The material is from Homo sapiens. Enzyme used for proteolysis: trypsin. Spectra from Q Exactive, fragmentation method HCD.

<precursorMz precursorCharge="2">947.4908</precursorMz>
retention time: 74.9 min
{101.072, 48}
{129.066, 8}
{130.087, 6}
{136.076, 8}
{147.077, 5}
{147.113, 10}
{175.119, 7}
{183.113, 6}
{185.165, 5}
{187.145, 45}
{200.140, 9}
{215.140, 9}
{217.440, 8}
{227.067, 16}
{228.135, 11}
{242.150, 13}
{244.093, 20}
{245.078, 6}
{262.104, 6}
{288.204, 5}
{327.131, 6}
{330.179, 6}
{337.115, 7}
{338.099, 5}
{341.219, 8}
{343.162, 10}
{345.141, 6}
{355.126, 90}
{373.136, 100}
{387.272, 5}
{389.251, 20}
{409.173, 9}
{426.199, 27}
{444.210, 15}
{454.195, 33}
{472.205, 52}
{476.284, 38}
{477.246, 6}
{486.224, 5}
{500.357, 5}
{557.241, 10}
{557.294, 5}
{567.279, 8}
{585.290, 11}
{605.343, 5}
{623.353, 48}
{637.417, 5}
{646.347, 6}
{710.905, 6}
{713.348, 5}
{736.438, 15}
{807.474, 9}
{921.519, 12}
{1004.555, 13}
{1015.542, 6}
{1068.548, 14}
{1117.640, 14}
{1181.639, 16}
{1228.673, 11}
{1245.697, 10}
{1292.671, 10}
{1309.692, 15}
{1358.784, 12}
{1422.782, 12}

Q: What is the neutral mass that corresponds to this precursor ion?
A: (m/z − 1.00728) × 2 = 1892.967 Da.

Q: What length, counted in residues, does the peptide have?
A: 15 residues.

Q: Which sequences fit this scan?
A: EDQVIQLM[+15.9949]NAIFSK[+114.0429]K
P(correct): 99%
Also possible: none

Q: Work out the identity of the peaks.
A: Imm-Q at 101.072; y1-NH3 at 130.087; y1 at 147.113; internal QV-CO at 200.140; b2-H2O at 227.067; internal QV at 228.135; internal IQ at 242.150; internal DQ at 244.093; b2 at 245.078; internal SK[+114.0429] at 330.179; internal QVI at 341.219; internal DQV at 343.162; a3 at 345.141; b3-H2O at 355.126; b3 at 373.136; y2 at 389.251; a4 at 444.210; b4-H2O at 454.195; b4 at 472.205; y3 at 476.284; internal FSK[+114.0429] at 477.246; a5 at 557.294; b5-H2O at 567.279; b5 at 585.290; y4-H2O at 605.343; y4 at 623.353; y10-H2O^2 at 646.347; b6 at 713.348; y5 at 736.438; y6 at 807.474; y7 at 921.519; y8-CH4SO at 1004.555; y8 at 1068.548; y9-CH4SO at 1117.640; y9 at 1181.639; y10-CH4SO at 1245.697; y10-NH3 at 1292.671; y10 at 1309.692; y11-CH4SO at 1358.784; y11 at 1422.782

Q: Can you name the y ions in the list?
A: y1, y2, y3, y4, y5, y6, y7, y8, y9, y10 and y11.